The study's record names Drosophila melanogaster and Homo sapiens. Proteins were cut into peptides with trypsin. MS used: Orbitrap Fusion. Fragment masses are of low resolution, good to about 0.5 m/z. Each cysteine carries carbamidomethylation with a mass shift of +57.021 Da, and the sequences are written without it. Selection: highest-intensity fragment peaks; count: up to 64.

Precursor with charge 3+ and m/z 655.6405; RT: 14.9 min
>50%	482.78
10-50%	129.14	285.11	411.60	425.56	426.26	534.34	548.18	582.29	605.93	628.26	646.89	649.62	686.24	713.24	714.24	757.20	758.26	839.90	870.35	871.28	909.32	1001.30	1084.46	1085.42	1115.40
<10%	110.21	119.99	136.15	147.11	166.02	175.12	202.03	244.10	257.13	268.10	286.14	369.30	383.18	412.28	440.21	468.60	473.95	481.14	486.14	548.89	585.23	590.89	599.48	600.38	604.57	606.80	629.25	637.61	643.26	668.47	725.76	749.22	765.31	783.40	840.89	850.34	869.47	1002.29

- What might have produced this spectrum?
  VRDDAVGHNMIATCYSR 99%

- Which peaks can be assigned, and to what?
  175.12	y1
585.23	y4
686.24	y5
757.20	y6
870.35	y7
1001.30	y8
1115.40	y9
486.14	b4
713.24	b7
850.34	b8
425.56	b8²⁺
482.78	b9²⁺
548.18	b10²⁺
244.10	y2-H2O
628.26	a6
649.62	precursor-H2O³⁺
714.24	b7 isotope
758.26	y6 isotope
871.28	y7 isotope
1002.29	y8 isotope

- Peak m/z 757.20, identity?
  For m/z 757.20, the assignment is y6: the last 6 residues (ATCYSR), charge 1+.